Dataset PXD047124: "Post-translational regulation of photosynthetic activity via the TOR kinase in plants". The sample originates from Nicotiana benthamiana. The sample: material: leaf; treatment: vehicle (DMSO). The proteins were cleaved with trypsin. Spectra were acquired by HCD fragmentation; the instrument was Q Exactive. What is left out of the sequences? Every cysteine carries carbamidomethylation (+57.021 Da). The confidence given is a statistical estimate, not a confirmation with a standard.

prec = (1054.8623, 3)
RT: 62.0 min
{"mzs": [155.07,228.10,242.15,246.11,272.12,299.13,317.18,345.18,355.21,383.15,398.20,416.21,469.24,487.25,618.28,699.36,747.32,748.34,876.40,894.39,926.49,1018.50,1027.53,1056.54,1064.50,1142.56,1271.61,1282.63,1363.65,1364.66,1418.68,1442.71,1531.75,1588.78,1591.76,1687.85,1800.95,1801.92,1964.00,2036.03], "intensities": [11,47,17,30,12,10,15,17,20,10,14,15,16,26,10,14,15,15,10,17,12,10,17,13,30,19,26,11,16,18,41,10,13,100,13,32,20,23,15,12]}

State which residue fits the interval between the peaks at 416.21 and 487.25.
The spacing of 71.04 matches alanine (A), whose residue mass is 71.04.

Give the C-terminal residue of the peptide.
Lysine, i.e. K.

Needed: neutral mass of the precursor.
The expression (m/z − 1.00728) × 3 evaluates to 3161.565 Da.

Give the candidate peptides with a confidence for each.
SSAVAALQEAAEAYLVGLFEDTNLCAIHAK - very strong, 99%

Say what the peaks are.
{"b3-H2O": 228.10, "internal-LQ": 242.15, "b3": 246.11, "internal-EAA": 272.12, "a4": 317.18, "b4": 345.18, "y3": 355.21, "b5-H2O": 398.20, "b5": 416.21, "b6-H2O": 469.24, "b6": 487.25, "y6": 699.36, "y8": 926.49, "y9": 1027.53, "y10": 1142.56, "y11": 1271.61, "y12": 1418.68, "y13": 1531.75, "y14": 1588.78, "y15": 1687.85, "y16": 1800.95, "y17": 1964.00}

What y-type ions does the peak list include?
y3, y6, y8, y9, y10, y11, y12, y13, y14, y15, y16 and y17.

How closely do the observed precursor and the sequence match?
Calc. m/z 1054.8640, error -1.7 ppm.